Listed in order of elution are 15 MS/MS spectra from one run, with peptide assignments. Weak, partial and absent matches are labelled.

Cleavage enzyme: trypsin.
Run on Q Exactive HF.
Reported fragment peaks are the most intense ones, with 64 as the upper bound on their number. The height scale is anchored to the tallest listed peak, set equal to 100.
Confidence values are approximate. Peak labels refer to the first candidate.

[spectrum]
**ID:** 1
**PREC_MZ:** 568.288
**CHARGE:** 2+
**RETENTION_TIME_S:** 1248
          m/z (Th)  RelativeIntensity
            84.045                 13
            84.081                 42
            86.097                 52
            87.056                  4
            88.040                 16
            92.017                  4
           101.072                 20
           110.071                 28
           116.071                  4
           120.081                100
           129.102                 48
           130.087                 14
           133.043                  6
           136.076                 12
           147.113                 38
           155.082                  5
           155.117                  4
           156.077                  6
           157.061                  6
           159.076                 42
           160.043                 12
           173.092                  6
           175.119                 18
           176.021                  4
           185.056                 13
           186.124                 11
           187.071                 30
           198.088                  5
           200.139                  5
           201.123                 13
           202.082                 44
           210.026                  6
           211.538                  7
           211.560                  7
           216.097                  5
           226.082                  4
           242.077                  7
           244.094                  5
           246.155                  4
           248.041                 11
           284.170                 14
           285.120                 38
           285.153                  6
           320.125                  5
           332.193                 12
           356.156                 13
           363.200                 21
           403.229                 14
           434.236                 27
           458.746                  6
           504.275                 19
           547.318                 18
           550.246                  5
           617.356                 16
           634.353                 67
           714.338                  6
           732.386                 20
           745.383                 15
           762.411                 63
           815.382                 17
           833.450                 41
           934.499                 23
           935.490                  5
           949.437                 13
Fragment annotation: 175.119 y1 +R, 363.200 y3 +ST, 434.236 y4 +A, 547.318 y5 +L, 634.353 y6 +S, 762.411 y7 +Q, 833.450 y8 +A, 934.499 y9 +T, 202.082 b2 +SN, 745.383 y7-NH3, 458.746 y9-H2O²⁺, 185.056 b2-NH3, 285.120 b3-H2O, 356.156 b4-H2O, 84.045 imm Q-NH3, 86.097 imm L/I, 87.056 imm N, 101.072 imm Q
Matches:
  SNTAQSLASTR (confident)
Matched intensity: 43%
Looks chimeric with: DAGC[Carbamidomethyl]DLTAGQK/2 at m/z 568.25, with 147.113 y1, 187.071 b2, 244.094 b3, 332.193 y3, 403.229 y4, 504.275 y5, 732.386 y7, 949.437 y9

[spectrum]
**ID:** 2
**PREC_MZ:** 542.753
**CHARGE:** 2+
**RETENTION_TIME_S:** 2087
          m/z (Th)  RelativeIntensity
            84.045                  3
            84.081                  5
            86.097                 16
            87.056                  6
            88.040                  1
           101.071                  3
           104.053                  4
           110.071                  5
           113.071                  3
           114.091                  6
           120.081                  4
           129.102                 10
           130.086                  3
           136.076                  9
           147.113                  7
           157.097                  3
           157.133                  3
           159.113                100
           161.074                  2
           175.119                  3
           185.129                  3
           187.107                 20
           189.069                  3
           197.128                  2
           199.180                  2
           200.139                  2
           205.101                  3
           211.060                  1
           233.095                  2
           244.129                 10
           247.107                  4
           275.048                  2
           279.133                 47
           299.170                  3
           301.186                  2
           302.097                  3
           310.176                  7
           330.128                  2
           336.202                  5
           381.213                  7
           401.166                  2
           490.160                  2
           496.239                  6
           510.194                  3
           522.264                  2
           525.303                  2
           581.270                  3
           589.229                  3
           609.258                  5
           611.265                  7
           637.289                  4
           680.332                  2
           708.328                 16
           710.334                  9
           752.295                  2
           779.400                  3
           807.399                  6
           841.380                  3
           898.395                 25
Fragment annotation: 147.113 y1 +K, 310.176 y2 +Y, 381.213 y3 +A, 496.239 y4 +D, 611.265 y5 +D, 710.334 y6 +V, 841.380 y7 +M, 898.395 y8 +G, 187.107 b2 +SV, 244.129 b3 +G, 129.102 y1-H2O, 130.086 y1-NH3, 159.113 a2, 157.097 VG internal, 161.074 GM-CO internal, 189.069 GM internal, 302.097 DDA internal, 330.128 VDD internal, 401.166 VDDA internal, 84.081 imm K-NH3, 88.040 imm D, 104.053 imm M, 136.076 imm Y
Matches:
  SVGMVDDAYK (confident)
Matched intensity: 58%

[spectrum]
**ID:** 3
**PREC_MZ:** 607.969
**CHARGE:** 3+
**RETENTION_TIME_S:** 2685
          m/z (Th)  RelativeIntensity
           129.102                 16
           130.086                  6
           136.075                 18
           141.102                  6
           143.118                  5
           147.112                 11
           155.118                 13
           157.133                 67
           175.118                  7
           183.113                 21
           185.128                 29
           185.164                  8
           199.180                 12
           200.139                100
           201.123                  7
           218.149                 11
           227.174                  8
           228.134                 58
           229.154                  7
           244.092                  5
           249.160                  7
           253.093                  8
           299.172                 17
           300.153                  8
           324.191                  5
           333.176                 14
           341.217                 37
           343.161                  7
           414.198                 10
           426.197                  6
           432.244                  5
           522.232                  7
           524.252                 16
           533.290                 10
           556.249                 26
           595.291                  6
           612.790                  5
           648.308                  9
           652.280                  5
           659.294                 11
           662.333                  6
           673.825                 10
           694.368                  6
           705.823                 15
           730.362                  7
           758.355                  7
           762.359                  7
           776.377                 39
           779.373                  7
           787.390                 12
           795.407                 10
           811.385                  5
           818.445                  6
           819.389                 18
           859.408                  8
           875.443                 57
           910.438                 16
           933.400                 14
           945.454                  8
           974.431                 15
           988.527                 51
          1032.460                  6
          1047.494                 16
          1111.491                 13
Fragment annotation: 175.118 y1 +R, 522.232 y4 +EM[Oxidation]A, 659.294 y5 +H, 758.355 y6 +V, 859.408 y7 +T, 974.431 y8 +D, 1111.491 y9 +H, 556.249 y9²⁺, 612.790 y10²⁺ +I, 648.308 y11²⁺ +A, 705.823 y12²⁺ +D, 762.359 y13²⁺ +L, 819.389 y14²⁺ +N, 185.128 b2 +AL, 299.172 b3 +N, 595.291 y5-CH4SO, 795.407 y7-CH4SO, 910.438 y8-CH4SO, 1047.494 y9-CH4SO, 673.825 y12-CH4SO²⁺, 730.362 y13-CH4SO²⁺, 787.390 y14-CH4SO²⁺, 694.368 b7-NH3, 524.252 b10-NH3²⁺, 157.133 a2, 300.153 LDA internal, 343.161 NLD internal, 414.198 NLDA internal
Matches:
  ALNLDAIHDTVHEM[Oxidation]AR (confident)
Matched intensity: 39%
Looks chimeric with: NLLVNETVDAK/2 at m/z 608.33, with 147.112 y1, 218.149 y2, 228.134 b2, 333.176 y3, 341.217 b3, 432.244 y4, 533.290 y5, 662.333 y6, 776.377 y7, 875.443 y8, 988.527 y9

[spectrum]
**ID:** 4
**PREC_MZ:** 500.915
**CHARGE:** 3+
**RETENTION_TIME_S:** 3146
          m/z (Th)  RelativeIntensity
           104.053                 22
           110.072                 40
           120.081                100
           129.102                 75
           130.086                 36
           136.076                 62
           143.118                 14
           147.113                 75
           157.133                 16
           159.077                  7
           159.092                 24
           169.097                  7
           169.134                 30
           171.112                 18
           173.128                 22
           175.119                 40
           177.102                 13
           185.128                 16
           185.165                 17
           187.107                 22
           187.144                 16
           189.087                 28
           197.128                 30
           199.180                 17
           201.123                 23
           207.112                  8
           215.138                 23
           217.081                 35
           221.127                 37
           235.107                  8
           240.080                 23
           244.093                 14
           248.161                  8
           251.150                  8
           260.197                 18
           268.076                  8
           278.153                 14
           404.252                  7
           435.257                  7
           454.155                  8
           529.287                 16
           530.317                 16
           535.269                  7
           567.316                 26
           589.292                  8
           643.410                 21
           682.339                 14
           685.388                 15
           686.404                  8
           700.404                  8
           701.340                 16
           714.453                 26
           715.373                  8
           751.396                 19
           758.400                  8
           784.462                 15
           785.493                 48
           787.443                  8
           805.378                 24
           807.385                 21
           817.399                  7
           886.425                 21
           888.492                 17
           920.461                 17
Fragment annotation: 147.113 y1 +K, 278.153 y2 +M, 807.385 y7, 920.461 y8 +L, 701.340 y12²⁺, 129.102 y1-H2O, 130.086 y1-NH3, 104.053 imm M, 110.072 imm H
Matches:
  VNETHLSVDDLMK (probable)
Matched intensity: 23%

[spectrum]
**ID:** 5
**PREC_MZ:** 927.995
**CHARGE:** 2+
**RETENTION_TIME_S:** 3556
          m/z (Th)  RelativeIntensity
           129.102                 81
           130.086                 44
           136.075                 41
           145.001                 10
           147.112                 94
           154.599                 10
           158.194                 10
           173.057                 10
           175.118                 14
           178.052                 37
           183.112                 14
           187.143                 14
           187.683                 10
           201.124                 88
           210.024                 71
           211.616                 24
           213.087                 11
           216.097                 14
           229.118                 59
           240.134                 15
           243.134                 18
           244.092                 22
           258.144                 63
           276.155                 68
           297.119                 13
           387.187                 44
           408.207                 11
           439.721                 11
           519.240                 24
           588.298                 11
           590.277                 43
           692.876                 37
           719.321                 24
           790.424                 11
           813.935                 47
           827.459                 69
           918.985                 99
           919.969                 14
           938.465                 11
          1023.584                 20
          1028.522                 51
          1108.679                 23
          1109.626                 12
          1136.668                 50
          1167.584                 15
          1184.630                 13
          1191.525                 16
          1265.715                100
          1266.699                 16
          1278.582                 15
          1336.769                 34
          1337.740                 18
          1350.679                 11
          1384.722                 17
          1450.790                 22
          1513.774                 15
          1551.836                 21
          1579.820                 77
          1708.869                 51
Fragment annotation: 147.112 y1 +K, 276.155 y2 +E, 519.240 y4 +NE, 590.277 y5 +A, 719.321 y6 +E, 1028.522 y9 +PVI, 1184.630 y10 +R, 1384.722 y12 +SL, 692.876 y12²⁺, 1513.774 y13 +E, 813.935 y14²⁺ +L, 229.118 b2 +EV, 827.459 b7, 1023.584 b9 +PV, 1136.668 b10 +I, 1265.715 b11 +E, 1336.769 b12 +A, 1450.790 b13 +N, 1579.820 b14 +E, 790.424 b14²⁺, 1708.869 b15 +E, 129.102 y1-H2O, 130.086 y1-NH3, 258.144 y2-H2O, 387.187 y3-H2O, 1167.584 y10-NH3, 201.124 a2, 1108.679 a10, 1551.836 a14, 918.985 precursor-H2O²⁺, 216.097 NE-CO internal, 243.134 LE internal, 244.092 NE internal
Matches:
  EVLESLRPVIEANEEK (confident)
Matched intensity: 76%

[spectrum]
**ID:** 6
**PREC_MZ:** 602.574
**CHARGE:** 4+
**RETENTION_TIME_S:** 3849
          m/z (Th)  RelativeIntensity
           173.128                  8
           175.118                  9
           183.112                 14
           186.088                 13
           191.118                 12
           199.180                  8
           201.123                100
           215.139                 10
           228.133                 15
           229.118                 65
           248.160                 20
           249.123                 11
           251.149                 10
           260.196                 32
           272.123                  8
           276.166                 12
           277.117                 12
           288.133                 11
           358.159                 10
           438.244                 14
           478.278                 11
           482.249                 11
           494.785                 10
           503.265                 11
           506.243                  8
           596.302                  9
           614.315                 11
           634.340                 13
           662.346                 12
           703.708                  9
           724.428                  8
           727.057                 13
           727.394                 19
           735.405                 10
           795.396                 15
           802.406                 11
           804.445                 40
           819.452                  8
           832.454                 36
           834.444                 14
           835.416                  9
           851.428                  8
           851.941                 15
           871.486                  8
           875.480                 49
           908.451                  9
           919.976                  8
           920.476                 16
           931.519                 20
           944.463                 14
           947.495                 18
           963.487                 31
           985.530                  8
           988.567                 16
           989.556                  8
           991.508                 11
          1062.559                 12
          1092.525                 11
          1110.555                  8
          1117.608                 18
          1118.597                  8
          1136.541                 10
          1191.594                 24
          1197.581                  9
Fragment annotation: 248.160 y2 +TK, 506.243 y4 +EE, 634.340 y5 +K, 804.445 y7 +GL, 875.480 y8 +A, 438.244 y8²⁺, 988.567 y9 +I, 494.785 y9²⁺, 1117.608 y10 +E, 919.976 y16²⁺, 727.057 y20³⁺, 229.118 b2 +VE, 1062.559 b10, 1191.594 b11 +E, 596.302 b11²⁺, 201.123 a2, 228.133 LN internal, 251.149 LH internal, 358.159 EEV internal, 478.278 LHLN internal, 727.394 y20³⁺ iso1, 920.476 y16²⁺ iso1
Matches:
  VEAGVLHLNEEVEIAGLKEETK (confident)
Matched intensity: 49%

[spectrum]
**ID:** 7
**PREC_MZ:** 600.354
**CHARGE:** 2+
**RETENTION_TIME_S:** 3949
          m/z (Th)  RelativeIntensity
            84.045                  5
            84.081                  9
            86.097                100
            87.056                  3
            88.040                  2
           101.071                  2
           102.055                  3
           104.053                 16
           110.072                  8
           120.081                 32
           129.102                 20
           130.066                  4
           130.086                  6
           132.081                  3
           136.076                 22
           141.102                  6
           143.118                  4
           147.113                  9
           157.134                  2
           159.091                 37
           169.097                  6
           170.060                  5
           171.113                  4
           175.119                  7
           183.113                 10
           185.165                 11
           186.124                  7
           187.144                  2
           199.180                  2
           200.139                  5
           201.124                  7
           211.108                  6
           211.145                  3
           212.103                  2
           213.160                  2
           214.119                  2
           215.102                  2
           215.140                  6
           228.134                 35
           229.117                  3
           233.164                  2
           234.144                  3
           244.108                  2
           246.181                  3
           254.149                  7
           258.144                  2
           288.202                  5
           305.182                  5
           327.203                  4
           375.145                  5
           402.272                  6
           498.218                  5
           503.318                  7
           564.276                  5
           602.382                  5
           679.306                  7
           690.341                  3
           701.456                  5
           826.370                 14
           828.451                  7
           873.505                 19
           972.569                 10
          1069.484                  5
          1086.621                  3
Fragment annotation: 147.113 y1 +K, 246.181 y2 +V, 402.272 y4 +GV, 503.318 y5 +T, 602.382 y6 +V, 701.456 y7 +V, 873.505 y9 +GD, 972.569 y10 +V, 1086.621 y11 +N, 228.134 b2 +IN, 327.203 b3 +V, 129.102 y1-H2O, 130.086 y1-NH3, 211.108 b2-NH3, 200.139 a2, 258.144 VTG internal, 84.081 imm K-NH3, 86.097 imm L/I, 87.056 imm N, 88.040 imm D
Matches:
  INVGDVVTGVVK (confident)
Matched intensity: 46%
Looks chimeric with: MGWFDC[Carbamidomethyl]VASK/2 at m/z 600.76, with 234.144 y2, 305.182 y3, 375.145 b3, 679.306 y6, 1069.484 y9

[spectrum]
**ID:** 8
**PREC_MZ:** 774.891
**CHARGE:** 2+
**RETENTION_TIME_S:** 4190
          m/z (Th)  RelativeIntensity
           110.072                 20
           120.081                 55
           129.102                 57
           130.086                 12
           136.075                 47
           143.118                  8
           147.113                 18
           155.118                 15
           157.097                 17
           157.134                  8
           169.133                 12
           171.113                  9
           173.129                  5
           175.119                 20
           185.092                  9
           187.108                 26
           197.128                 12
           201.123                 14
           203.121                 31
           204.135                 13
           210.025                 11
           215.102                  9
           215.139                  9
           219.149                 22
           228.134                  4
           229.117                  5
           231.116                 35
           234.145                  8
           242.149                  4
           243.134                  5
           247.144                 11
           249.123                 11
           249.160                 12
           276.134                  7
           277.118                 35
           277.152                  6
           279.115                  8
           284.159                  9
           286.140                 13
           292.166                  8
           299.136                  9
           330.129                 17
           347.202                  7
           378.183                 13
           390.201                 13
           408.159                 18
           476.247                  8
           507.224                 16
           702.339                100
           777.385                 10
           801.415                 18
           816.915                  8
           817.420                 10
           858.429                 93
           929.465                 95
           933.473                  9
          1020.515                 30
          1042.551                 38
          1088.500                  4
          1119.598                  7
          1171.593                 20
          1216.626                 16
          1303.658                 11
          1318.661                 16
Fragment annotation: 175.119 y1 +R, 347.202 y3 +TA, 476.247 y4 +E, 702.339 y6 +PE, 801.415 y7 +V, 858.429 y8 +G, 929.465 y9 +A, 1042.551 y10 +I, 1171.593 y11 +E, 1318.661 y12 +F, 231.116 b2 +VM, 378.183 b3 +F, 507.224 b4 +E, 203.121 a2, 129.102 GV-CO internal, 157.097 GV internal, 169.133 VP-CO internal, 197.128 VP internal, 215.139 EI-CO internal, 228.134 AGV internal, 242.149 IAG internal, 243.134 EI internal, 249.123 FE-CO internal, 277.118 FE internal, 279.115 MF internal, 390.201 FEI internal, 408.159 MFE internal, 120.081 imm F
Matches:
  VMFEIAGVPEETAR (confident)
Matched intensity: 63%

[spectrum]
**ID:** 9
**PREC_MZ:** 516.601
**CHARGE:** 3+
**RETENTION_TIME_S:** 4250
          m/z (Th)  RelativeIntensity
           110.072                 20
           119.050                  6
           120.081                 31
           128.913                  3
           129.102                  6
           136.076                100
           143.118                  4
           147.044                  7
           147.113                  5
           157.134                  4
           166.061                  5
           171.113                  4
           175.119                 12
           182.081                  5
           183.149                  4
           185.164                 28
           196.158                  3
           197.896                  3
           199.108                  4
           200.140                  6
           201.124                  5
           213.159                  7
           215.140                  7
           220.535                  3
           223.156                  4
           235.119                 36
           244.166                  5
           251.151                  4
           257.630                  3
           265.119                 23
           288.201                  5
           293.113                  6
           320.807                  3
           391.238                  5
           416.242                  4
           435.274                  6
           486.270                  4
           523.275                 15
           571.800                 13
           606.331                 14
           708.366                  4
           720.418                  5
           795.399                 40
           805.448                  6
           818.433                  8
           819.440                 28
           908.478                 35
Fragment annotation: 175.119 y1 +R, 435.274 y3 +IF, 708.366 y6 +TGD, 795.399 y7 +S, 908.478 y8 +I, 523.275 y9²⁺ +H, 571.800 y10²⁺ +P, 293.113 b2 +YE, 265.119 a2, 201.124 IS internal, 223.156 HI-CO internal, 235.119 PH internal, 251.151 HI internal, 110.072 imm H, 120.081 imm F, 136.076 imm Y
Matches:
  YEIPHISTGDIFR (confident)
Matched intensity: 63%

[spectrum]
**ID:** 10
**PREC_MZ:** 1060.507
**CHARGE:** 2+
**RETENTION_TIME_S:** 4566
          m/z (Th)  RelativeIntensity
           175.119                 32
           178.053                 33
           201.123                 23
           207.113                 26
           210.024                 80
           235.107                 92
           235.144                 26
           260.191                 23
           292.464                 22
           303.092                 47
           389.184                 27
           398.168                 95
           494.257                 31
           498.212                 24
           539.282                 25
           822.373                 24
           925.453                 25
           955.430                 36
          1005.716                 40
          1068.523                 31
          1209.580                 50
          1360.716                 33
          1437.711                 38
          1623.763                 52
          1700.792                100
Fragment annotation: 494.257 y4, 1209.580 y10, 1437.711 y12 +DI, 1623.763 y14 +GE, 235.107 b2 +SF, 398.168 b3 +Y, 207.113 a2
Matches:
  SFYVGEDITEEDIKAEFK (probable)
Matched intensity: 37%

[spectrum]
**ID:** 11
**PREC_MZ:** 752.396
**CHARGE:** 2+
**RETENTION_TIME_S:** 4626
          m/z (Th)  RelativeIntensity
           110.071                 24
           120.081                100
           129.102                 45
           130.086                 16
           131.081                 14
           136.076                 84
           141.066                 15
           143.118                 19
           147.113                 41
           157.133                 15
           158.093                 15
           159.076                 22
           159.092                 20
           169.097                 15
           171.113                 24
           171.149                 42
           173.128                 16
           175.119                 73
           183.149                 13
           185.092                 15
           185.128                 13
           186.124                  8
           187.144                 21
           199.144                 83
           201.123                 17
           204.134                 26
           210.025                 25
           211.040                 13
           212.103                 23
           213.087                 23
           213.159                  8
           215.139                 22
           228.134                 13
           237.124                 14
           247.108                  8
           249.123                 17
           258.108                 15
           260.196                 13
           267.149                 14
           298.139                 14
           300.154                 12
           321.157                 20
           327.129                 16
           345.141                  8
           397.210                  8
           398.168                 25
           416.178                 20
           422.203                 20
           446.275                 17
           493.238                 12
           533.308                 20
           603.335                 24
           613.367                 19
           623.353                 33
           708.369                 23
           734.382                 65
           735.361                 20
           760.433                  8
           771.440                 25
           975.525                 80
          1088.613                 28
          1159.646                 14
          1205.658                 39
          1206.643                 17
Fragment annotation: 147.113 y1 +K, 260.196 y2 +L, 446.275 y3 +W, 533.308 y4 +S, 760.433 y6 +NL, 975.525 y8 +SQ, 1088.613 y9 +I, 1159.646 y10 +A, 159.076 b2 +GT, 345.141 b4 +AD, 416.178 b5 +A, 129.102 y1-H2O, 130.086 y1-NH3, 141.066 b2-H2O, 212.103 b3-H2O, 327.129 b4-H2O, 398.168 b5-H2O, 131.081 a2, 258.108 ADA internal, 300.154 DAI internal, 159.092 imm W
Matches:
  GTADAISQNLSWLK (confident)
Matched intensity: 30%

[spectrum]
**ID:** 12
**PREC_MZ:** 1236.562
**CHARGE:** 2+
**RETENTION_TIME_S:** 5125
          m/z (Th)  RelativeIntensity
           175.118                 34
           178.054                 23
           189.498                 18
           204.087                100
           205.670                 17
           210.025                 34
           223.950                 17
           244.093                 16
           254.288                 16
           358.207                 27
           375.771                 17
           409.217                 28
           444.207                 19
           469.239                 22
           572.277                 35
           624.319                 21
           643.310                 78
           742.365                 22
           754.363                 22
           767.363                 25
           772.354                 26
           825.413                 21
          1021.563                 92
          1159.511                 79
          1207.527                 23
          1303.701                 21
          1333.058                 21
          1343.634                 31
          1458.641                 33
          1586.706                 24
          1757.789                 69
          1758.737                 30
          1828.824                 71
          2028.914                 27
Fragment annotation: 175.118 y1 +R, 409.217 y3 +AY, 572.277 y4 +Y, 643.310 y5 +A, 1159.511 y9, 1343.634 y11 +AI, 1458.641 y12 +D, 1586.706 y13 +Q, 1757.789 y15 +GN, 1828.824 y16 +A, 2028.914 y18 +AE, 444.207 b5, 772.354 b9, 754.363 y6-H2O, 244.093 QD internal
Matches:
  DVSAAAEAGNQDAINC[Carbamidomethyl]LEAYAYR (confident)
Matched intensity: 51%

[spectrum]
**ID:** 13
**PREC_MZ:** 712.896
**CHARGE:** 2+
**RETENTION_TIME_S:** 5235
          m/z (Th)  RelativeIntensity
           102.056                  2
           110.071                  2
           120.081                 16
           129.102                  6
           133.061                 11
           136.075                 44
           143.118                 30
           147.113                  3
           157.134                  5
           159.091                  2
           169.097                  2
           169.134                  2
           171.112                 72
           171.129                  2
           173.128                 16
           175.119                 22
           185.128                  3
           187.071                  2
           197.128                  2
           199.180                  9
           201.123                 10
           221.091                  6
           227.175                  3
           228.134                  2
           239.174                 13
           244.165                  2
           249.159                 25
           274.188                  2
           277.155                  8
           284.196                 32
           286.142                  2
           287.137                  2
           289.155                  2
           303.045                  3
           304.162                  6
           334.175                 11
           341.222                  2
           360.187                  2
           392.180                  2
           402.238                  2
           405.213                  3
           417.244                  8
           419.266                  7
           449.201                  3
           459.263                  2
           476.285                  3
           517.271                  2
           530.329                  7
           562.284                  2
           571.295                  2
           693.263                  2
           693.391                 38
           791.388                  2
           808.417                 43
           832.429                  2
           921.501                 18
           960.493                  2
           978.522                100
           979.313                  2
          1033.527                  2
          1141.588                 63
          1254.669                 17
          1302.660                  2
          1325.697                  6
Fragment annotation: 175.119 y1 +R, 304.162 y2 +E, 417.244 y3 +I, 530.329 y4 +L, 693.391 y5 +Y, 808.417 y6 +D, 921.501 y7 +I, 978.522 y8 +G, 1141.588 y9 +Y, 571.295 y9²⁺, 1254.669 y10 +L, 1325.697 y11 +A, 171.112 b2 +VA, 284.196 b3 +L, 287.137 y2-NH3, 791.388 y6-NH3, 143.118 a2, 157.134 AL-CO internal, 185.128 AL internal, 199.180 LI-CO internal, 221.091 YG internal, 227.175 LI internal, 249.159 LY-CO internal, 277.155 LY internal, 334.175 LYG internal, 392.180 IDY internal, 405.213 ALYG internal, 449.201 YGID internal, 102.056 imm E, 136.075 imm Y
Matches:
  VALYGIDYLIER (confident)
Matched intensity: 81%

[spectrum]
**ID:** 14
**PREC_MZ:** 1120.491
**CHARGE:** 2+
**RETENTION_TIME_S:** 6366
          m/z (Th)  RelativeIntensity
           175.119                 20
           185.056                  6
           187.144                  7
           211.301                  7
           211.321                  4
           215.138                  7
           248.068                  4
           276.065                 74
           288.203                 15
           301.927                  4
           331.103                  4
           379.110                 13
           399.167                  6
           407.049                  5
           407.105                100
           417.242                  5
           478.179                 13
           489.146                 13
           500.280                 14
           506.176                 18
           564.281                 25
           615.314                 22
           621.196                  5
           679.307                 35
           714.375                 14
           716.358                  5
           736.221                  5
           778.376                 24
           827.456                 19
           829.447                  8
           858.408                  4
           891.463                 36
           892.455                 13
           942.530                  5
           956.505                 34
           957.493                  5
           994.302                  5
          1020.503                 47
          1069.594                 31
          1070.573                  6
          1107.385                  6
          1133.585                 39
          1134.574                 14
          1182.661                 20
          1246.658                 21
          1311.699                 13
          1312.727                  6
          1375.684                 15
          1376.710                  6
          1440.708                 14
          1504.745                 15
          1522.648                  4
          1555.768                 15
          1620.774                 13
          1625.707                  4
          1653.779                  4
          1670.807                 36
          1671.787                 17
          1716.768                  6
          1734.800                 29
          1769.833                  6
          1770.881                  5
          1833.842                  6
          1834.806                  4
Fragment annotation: 175.119 y1 +R, 288.203 y2 +I, 417.242 y3 +E, 564.281 y4 +M[Oxidation], 679.307 y5 +D, 778.376 y6 +V, 891.463 y7 +L, 1020.503 y8 +E, 1133.585 y9 +L, 1246.658 y10 +L, 1504.745 y12 +EE, 1734.800 y14 +DD, 1833.842 y15 +V, 276.065 b2 +C[Carbamidomethyl]D, 407.105 b3 +M, 506.176 b4 +V, 621.196 b5 +D, 736.221 b6 +D, 994.302 b8 +EE, 1107.385 b9 +L, 500.280 y4-CH4SO, 714.375 y6-CH4SO, 827.456 y7-CH4SO, 956.505 y8-CH4SO, 1069.594 y9-CH4SO, 615.314 y10-NH3²⁺, 1670.807 y14-CH4SO, 1716.768 y14-H2O, 248.068 a2, 379.110 a3, 478.179 a4, 489.146 DDEE internal
Matches:
  C[Carbamidomethyl]DMVDDEELLELVDM[Oxidation]EIR (confident)
Matched intensity: 75%

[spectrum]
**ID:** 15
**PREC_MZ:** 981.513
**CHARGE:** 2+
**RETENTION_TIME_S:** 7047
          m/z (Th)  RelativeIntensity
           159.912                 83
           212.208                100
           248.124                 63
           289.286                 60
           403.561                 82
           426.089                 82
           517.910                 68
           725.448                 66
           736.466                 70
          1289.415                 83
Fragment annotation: 725.448 b7
Matches:
  NLLTAVLRNGSC[Carbamidomethyl]FFHGR (possible)